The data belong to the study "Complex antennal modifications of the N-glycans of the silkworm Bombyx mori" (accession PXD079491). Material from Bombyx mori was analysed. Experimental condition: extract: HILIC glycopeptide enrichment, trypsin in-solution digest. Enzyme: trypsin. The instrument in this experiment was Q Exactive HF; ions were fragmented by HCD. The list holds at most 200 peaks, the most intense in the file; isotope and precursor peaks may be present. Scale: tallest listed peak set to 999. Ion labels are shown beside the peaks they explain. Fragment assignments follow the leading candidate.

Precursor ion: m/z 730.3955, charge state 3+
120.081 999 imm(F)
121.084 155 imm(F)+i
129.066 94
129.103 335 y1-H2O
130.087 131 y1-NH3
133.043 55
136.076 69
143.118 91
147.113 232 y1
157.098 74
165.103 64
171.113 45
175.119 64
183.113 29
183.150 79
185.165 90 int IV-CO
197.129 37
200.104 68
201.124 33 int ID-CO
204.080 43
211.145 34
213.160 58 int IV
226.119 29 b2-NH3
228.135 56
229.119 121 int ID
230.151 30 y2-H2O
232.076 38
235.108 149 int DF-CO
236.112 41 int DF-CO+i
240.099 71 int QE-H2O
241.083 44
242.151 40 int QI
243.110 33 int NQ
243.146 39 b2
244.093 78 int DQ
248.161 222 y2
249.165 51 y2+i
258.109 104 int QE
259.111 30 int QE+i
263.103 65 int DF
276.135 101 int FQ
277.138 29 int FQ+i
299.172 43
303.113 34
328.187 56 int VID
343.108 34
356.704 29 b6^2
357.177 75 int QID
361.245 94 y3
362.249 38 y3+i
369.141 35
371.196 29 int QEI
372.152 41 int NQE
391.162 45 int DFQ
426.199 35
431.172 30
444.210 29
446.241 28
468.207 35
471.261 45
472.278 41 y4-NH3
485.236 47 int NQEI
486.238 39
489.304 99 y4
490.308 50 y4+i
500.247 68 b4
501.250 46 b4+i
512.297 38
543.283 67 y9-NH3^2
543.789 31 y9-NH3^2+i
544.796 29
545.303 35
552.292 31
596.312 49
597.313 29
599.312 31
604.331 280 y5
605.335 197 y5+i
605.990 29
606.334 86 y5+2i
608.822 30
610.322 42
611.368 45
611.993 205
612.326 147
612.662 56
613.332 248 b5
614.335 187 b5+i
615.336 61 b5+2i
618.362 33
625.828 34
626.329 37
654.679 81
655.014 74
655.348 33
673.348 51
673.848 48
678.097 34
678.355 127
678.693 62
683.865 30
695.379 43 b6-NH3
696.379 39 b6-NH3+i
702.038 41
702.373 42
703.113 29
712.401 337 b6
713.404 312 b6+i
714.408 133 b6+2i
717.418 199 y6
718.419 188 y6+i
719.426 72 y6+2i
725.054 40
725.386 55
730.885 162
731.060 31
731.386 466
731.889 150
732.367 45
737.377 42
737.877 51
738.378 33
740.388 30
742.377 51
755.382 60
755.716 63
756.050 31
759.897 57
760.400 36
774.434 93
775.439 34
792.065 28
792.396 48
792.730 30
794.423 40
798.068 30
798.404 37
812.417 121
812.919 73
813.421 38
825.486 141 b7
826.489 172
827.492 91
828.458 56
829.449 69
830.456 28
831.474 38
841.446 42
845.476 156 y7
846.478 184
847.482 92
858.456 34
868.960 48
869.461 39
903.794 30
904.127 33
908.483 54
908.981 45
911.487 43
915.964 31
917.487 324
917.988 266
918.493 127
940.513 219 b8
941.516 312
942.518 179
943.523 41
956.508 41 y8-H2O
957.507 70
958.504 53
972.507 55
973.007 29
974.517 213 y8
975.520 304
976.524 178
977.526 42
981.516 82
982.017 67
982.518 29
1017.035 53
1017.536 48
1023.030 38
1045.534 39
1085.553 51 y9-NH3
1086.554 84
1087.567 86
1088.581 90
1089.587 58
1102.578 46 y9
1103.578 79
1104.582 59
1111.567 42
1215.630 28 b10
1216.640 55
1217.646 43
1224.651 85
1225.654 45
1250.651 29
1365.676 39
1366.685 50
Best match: KNQEIVIDFQEQIDQLTK
ID confidence: 99%
Mass error: +12.4 ppm; Explained intensity: 45%; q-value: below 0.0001; Protein: Paramyosin (100174848, B3VTP0); Precursor neutral mass: 2188.165 Da